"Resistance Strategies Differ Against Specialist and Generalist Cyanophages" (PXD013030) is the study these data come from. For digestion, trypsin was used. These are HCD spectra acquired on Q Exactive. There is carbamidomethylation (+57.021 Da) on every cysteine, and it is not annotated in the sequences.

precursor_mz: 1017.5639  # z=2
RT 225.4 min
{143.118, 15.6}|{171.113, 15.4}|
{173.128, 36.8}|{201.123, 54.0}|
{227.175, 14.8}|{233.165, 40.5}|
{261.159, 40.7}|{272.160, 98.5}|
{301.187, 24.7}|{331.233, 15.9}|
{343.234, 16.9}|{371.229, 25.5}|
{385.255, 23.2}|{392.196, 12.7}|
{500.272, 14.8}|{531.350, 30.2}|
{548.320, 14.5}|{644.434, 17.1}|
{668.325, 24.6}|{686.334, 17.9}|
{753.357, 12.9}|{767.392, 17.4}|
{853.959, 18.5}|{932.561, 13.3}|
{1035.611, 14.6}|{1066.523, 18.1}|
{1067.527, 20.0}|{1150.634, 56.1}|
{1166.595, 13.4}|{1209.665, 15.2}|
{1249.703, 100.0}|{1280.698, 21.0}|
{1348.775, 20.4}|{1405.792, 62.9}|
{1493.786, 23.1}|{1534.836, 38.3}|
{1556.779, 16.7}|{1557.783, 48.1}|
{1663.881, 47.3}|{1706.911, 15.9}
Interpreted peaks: 331.233 y3 +ALK, 531.350 y5 +SL, 644.434 y6 +L, 1035.611 y9 +DYL, 1150.634 y10 +D, 1249.703 y11 +V, 1348.775 y12 +V, 1405.792 y13 +G, 1534.836 y14 +E, 1663.881 y15 +E, 201.123 b2 +TV, 272.160 b3 +A, 371.229 b4 +V, 500.272 b5 +E, 686.334 b7 +EG, 668.325 b7-H2O, 767.392 b8-H2O, 173.128 a2, 343.234 a4, 143.118 int VA-CO, 171.113 int VA, 227.175 int LL
Peptide call: TVAVEEGVVDDYLLSLALK
Chance of being right: 0.90
Formula: C92H152N20O31 | Monoisotopic mass: 2033.0932 Da | Precursor error: +9.8 ppm | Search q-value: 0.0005 | Observed mass: 2033.113 Da | Order taken from the database: T1-V2, D11-L13, S15-L16, A17-K19